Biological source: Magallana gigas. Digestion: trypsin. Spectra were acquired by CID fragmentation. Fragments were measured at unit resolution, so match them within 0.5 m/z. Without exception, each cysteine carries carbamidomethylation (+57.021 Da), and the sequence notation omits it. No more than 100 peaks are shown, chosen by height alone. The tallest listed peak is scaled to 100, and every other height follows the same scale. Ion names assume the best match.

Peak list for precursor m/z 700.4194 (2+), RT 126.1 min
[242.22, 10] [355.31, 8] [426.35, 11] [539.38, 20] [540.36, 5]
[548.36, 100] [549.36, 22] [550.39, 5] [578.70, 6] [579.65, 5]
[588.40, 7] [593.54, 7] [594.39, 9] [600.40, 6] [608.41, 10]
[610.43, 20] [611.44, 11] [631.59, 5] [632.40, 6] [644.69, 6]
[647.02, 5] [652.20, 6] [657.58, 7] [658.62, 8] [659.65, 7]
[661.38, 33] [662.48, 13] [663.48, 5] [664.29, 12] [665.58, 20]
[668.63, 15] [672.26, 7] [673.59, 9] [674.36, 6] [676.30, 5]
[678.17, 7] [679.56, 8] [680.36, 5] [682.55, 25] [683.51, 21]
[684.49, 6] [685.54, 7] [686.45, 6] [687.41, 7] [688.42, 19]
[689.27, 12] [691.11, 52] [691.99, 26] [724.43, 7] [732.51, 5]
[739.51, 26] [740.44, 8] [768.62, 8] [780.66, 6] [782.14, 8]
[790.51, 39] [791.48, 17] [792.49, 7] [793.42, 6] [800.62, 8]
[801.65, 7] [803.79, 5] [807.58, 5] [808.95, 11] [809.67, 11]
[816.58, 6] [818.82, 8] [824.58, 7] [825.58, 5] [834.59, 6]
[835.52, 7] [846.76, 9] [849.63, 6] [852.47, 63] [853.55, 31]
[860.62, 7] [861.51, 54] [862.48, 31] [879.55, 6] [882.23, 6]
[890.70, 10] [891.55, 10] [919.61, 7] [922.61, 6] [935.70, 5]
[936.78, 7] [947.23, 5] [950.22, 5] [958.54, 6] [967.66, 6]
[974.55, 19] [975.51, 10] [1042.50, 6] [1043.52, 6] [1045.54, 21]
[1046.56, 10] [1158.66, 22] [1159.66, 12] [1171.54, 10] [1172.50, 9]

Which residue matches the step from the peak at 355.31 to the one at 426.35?
The two peaks differ by 71.04; this matches alanine (A), residue mass 71.04.

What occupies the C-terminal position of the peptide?
Residue: arginine (R).

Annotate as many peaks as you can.
548.36 is y4 | 661.38 is y5 +I | 790.51 is y6 +E | 861.51 is y7 +A | 974.55 is y8 +L | 1045.54 is y9 +A | 1158.66 is y10 +I | 242.22 is b2 +LQ | 355.31 is b3 +I | 426.35 is b4 +A | 539.38 is b5 +L | 610.43 is b6 +A | 739.51 is b7 +E | 852.47 is b8 +I | 834.59 is b8-H2O | 835.52 is b8-NH3 | 824.58 is a8 | 691.11 is prec-H2O²⁺ | 540.36 is b5 isotope | 549.36 is y4 isotope | 662.48 is y5 isotope | 740.44 is b7 isotope | 791.48 is y6 isotope | 853.55 is b8 isotope | 862.48 is y7 isotope | 975.51 is y8 isotope | 1046.56 is y9 isotope | 1159.66 is y10 isotope

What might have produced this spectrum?
1. LQIALAEIPYIR	secure, 99%

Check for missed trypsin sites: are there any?
No missed cleavages.

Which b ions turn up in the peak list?
b2, b3, b4, b5, b6, b7 and b8.

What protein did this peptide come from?
Hflx-type G domain-containing protein (A0A8W8NH89), residues 242 to 253; number of other genes with the same peptide: 2.

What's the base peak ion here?
m/z 548.36 is identified as y4, representing the last 4 residues (PYIR), charge 1+.